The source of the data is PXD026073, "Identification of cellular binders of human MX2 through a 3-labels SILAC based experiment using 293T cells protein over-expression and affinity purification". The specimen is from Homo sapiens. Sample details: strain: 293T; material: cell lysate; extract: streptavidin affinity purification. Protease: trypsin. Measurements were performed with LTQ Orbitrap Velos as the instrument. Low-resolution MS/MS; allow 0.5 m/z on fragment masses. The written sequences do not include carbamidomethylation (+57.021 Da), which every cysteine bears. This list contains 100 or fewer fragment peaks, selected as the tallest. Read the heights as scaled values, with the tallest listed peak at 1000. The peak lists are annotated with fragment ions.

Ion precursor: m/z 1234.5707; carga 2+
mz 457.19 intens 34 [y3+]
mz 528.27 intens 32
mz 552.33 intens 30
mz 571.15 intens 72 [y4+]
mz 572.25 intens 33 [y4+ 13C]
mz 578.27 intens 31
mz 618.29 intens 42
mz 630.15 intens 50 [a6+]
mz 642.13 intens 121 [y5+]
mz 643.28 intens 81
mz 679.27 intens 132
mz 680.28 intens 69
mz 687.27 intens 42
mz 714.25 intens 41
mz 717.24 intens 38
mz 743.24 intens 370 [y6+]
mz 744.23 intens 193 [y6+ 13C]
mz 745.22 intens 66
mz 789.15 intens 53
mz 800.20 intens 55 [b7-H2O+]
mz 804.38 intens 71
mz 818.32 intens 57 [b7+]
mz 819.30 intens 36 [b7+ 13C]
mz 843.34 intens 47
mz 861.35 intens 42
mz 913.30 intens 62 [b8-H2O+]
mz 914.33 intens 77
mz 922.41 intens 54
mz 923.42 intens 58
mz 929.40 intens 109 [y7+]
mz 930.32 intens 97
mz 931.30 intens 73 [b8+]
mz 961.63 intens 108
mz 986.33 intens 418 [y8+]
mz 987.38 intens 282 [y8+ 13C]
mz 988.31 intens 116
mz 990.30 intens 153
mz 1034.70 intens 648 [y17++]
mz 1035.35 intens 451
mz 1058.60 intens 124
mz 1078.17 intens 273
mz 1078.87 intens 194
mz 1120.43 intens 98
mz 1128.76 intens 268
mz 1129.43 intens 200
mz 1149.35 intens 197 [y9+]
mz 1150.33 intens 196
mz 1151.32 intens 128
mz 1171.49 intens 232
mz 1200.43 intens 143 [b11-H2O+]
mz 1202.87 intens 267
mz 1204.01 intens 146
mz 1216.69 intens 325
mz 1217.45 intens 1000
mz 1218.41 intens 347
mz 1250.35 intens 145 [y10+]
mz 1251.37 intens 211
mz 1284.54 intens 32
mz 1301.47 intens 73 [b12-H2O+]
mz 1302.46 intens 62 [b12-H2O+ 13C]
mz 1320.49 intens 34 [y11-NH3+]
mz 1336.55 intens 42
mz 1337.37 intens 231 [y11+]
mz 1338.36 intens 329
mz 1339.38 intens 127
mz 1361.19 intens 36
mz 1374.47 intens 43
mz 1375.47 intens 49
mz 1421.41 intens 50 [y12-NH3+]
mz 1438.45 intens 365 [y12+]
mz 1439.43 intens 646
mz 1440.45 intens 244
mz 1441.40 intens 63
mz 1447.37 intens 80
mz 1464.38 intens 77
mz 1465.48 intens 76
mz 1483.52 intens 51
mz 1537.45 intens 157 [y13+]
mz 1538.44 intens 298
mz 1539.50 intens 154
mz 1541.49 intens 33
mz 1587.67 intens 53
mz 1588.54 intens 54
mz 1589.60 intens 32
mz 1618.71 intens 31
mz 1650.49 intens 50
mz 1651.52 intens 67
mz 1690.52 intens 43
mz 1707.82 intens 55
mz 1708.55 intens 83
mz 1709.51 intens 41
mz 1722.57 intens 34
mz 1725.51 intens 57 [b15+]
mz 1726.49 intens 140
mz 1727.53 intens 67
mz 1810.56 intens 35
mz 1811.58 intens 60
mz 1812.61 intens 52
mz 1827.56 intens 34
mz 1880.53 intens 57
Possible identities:
1. LVTSPCCIVTSTYGWTANM[+15.9949]ER[+6.0201] (prob. 99%)
PTMs: oxidation on M19 and a heavy SILAC label on R21; Theoretical neutral mass: 2467.1277 Da; Error: -0.4 ppm; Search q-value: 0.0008; Protein: Heat shock protein HSP 90-alpha (HSP90AA1, P07900); Order not shown by the fragments: L1-S4, P5-C7, M19-R21